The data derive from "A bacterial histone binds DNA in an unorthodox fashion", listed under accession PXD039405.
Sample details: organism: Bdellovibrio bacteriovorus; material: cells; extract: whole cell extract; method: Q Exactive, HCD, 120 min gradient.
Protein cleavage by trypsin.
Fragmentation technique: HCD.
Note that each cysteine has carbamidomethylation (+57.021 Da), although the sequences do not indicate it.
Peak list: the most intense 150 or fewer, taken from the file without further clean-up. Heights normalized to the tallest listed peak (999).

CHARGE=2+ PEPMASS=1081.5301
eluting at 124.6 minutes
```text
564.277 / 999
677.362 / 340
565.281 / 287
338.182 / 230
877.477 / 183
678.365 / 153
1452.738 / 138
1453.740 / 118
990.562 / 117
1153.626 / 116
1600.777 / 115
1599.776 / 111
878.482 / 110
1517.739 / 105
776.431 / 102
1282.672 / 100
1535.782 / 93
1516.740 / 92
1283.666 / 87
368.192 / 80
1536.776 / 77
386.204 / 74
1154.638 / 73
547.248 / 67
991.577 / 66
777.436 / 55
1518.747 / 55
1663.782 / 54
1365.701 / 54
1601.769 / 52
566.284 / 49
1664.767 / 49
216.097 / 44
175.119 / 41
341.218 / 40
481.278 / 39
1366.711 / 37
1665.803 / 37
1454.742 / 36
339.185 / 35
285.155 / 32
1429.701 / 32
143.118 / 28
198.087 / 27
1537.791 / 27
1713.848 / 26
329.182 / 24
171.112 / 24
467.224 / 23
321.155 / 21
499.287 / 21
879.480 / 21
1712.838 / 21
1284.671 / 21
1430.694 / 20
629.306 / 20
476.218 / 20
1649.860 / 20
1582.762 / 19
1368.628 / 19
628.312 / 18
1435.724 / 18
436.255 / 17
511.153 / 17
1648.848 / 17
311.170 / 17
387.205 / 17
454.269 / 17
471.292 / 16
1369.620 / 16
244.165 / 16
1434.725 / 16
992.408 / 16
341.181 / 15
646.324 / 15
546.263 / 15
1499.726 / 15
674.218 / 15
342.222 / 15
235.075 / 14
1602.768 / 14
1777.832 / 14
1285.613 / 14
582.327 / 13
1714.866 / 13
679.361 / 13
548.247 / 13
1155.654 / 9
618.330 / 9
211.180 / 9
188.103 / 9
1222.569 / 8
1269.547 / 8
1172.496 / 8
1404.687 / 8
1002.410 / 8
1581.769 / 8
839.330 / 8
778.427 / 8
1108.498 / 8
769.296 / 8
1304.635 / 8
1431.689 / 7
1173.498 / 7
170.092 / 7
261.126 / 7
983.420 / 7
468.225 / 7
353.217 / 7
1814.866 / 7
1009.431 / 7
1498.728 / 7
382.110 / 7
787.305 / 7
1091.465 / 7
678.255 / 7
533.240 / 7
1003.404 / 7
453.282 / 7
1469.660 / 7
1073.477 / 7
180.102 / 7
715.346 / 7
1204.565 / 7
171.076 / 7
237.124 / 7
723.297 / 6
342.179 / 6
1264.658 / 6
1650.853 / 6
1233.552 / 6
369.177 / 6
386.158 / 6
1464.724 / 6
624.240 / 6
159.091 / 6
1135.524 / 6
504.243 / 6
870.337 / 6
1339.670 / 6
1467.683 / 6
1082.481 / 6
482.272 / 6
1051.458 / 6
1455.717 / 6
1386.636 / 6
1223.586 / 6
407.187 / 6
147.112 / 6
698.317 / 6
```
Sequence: GINTLM[Oxidation]SM[Oxidation]EYLTVIPEYR (prob. 0.99)
Elemental formula: C95H152N22O31S2; Monoisotopic mass: 2161.0435 Da; Precursor error: +1.0 ppm; Explained intensity: 83%; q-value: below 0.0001; Source protein: Uncharacterized protein (B9G79_06935, A0A1Z3ND89)
Peak labels: y1 175.119, y2 338.182, y3 467.224, y4 564.277, y5 677.362, y6 776.431, y7 877.477, y8 990.562, y9 1153.626, y10 1282.672, y11 1429.701, y12 1516.740, y13 1663.782, b2 171.112, b3 285.155, b4 386.204, b5 499.287, b6 646.324, b9 1009.431, b10 1172.496, b12 1386.636, y2-NH3 321.155, y4-H2O 546.263, y4-NH3 547.248, y10-H2O 1264.658, y11-CH4SO 1365.701, y12-CH4SO 1452.738, y12-H2O 1498.728, y13-CH4SO 1599.776, b4-H2O 368.192, b4-NH3 369.177, b5-H2O 481.278, b6-CH4SO 582.327, b6-H2O 628.312, b9-NH3 992.408, b10-CH4SO 1108.498, b12-H2O 1368.628, b13-H2O 1467.683, a2 143.118, a5 471.292, a6 618.330, internal NT-CO 188.103, internal NT-H2O 198.087, internal NT 216.097, internal M[Oxidation]S 235.075, internal LM[Oxidation] 261.126, internal INT-H2O 311.170, internal INT 329.182, internal M[Oxidation]SM[Oxidation] 382.110, internal NTLM[Oxidation] 476.218, internal M[Oxidation]SM[Oxidation]E 511.153, y2 13C 339.185, b4 13C 387.205, y3 13C 468.225, y4-NH3 13C 548.247, y4 13C 565.281, y4 13C2 566.284, y5 13C 678.365, y6 13C 777.436, y7 13C 878.482, y7 13C2 879.480, y9 13C 1154.638, b10 13C 1173.498, y10 13C 1283.666, y10 13C2 1284.671, y11-CH4SO 13C 1366.711, y11 13C 1430.694, y11 13C2 1431.689, y12-CH4SO 13C 1453.740, y12-CH4SO 13C2 1454.742, y12 13C 1517.739, y12 13C2 1518.747, y13-CH4SO 13C 1600.777, y13-CH4SO 13C2 1601.769, y13-CH4SO 13C3 1602.768